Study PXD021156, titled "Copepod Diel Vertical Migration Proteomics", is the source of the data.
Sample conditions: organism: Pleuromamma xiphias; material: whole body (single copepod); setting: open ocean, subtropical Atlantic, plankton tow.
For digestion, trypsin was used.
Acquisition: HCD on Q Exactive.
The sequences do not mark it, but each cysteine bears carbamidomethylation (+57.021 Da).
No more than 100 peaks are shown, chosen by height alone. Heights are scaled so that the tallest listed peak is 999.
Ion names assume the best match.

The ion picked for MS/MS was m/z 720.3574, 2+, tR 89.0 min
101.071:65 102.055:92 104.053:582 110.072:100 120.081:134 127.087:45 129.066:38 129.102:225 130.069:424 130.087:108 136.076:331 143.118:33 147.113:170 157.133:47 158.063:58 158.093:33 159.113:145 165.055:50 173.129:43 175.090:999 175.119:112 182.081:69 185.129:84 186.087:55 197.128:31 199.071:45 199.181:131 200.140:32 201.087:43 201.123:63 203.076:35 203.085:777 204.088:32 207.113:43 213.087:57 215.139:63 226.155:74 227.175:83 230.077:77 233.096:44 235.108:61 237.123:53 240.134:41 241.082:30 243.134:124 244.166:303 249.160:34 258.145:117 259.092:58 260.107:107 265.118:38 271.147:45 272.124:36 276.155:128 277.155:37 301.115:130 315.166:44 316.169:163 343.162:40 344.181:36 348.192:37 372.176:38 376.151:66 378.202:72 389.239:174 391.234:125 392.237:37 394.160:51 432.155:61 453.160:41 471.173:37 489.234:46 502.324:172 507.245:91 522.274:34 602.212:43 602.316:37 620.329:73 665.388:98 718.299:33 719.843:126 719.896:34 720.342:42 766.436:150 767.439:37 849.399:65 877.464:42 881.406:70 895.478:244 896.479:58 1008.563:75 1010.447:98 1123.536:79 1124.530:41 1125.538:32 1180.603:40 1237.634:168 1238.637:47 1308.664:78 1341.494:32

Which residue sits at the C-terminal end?
It is lysine (K).

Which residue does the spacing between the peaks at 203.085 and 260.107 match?
A gap of 57.022 fits glycine (G), residue mass 57.021.

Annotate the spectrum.
147.113 → y1
276.155 → y2
389.239 → y3
502.324 → y4
665.388 → y5
766.436 → y6
895.478 → y7
1008.563 → y8
1180.603 → y10
1237.634 → y11
1308.664 → y12
203.085 → b2
260.107 → b3
432.155 → b5
129.102 → y1-H2O
130.087 → y1-NH3
258.145 → y2-H2O
877.464 → y7-H2O
175.090 → a2
101.071 → internal AG-CO
129.066 → internal AG
186.087 → internal AGG
199.181 → internal LL-CO
215.139 → internal IE-CO
227.175 → internal LL
230.077 → internal GGD
237.123 → internal TY-CO
243.134 → internal IE
249.160 → internal YL-CO
265.118 → internal TY
277.155 → internal YL
301.115 → internal AGGD
343.162 → internal GGDI
344.181 → internal IET
376.151 → internal ETY-H2O
378.202 → internal TYL
394.160 → internal ETY
507.245 → internal IETY
102.055 → imm(E)
104.053 → imm(M)
136.076 → imm(Y)
204.088 → b2 isotope
767.439 → y6 isotope
896.479 → y7 isotope
1238.637 → y11 isotope

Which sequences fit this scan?
MAGGDIETYLLEK
ID confidence: 99%

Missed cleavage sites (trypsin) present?
Missed cleavages: none.

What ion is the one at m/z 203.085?
Assignment for m/z 203.085: b2, i.e. the first 2 residues (MA), charge 1+.

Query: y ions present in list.
y1, y2, y3, y4, y5, y6, y7, y8, y10, y11 and y12.

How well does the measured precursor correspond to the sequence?
Compared with the calculated m/z (720.3580), the error amounts to -0.8 ppm.